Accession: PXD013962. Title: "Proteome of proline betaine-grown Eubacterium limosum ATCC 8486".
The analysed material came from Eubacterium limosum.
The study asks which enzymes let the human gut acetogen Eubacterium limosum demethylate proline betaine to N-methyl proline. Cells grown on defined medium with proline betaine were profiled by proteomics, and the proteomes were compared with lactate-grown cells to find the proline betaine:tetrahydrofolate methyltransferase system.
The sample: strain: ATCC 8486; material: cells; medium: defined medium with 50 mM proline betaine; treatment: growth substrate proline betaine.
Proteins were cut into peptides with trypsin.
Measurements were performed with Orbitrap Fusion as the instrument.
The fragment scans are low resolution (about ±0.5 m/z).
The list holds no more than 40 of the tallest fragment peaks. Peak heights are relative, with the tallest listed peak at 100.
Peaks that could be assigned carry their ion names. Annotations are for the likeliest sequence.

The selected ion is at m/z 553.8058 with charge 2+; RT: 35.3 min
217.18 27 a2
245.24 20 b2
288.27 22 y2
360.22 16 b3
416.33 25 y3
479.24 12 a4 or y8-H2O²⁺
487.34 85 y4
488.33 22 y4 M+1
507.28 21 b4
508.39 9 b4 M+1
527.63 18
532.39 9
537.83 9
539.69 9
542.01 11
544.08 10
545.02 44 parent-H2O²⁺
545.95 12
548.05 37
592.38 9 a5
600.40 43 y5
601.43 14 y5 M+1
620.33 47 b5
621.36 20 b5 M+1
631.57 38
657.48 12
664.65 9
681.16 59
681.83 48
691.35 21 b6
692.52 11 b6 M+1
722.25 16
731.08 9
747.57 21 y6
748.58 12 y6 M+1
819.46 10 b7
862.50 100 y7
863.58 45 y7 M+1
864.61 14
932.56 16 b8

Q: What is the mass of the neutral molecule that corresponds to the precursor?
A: 1105.597 Da [(m/z − 1.00728) × 2].

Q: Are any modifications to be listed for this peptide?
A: No, there is none to report.

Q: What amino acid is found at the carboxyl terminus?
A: The residue is arginine (R).

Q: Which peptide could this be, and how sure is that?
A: MLDFLAQLR (99%)

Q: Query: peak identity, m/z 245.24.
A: m/z 245.24 corresponds to b2, i.e. the first 2 residues (ML), charge 1+.

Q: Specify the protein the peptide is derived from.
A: DUF2461 domain-containing protein (PTZ04_02920, A0ABT5UMF8), residues 7 to 15 (shared; other genes: 2).